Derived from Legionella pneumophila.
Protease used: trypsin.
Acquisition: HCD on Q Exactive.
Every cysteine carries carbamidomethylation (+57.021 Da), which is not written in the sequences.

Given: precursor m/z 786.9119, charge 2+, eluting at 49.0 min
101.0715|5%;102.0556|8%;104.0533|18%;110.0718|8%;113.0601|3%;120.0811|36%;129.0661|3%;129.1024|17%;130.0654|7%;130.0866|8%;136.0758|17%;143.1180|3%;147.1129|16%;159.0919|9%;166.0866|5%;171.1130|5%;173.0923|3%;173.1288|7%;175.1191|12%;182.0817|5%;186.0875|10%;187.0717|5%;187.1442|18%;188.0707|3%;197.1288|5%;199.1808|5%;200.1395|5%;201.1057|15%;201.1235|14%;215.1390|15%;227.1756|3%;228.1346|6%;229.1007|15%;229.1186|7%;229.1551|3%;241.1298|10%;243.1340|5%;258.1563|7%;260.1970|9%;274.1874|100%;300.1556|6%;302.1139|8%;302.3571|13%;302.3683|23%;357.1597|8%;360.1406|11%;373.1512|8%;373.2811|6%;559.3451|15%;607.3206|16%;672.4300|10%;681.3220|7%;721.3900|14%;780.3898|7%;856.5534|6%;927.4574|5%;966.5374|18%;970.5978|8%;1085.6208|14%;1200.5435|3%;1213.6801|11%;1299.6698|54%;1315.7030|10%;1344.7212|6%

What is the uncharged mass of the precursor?
It comes to 1571.809 Da, via (m/z − 1.00728) × 2.

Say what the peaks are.
y1 +K 147.11; y2 +L 260.20; y3 +L 373.28; y5 +GE 559.35; y6 +L 672.43; y8 +AL 856.55; y9 +N 970.60; y10 +D 1085.62; y11 +Q 1213.68; y12 +M 1344.72; y13++ +P 721.39; b2 +MP 229.10; b3 +M 360.14; b11 1200.54; y1-H2O 129.10; y1-NH3 130.09; a2 201.11; internal LGE 300.16; internal PMQ 357.16; imm. Q 101.07; imm. E 102.06; imm. M 104.05

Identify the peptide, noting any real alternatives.
MPMQDNALLGELLK
Chance of being right: 99%

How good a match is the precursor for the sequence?
The calculated value is m/z 786.9098, and the resulting error is +2.6 ppm.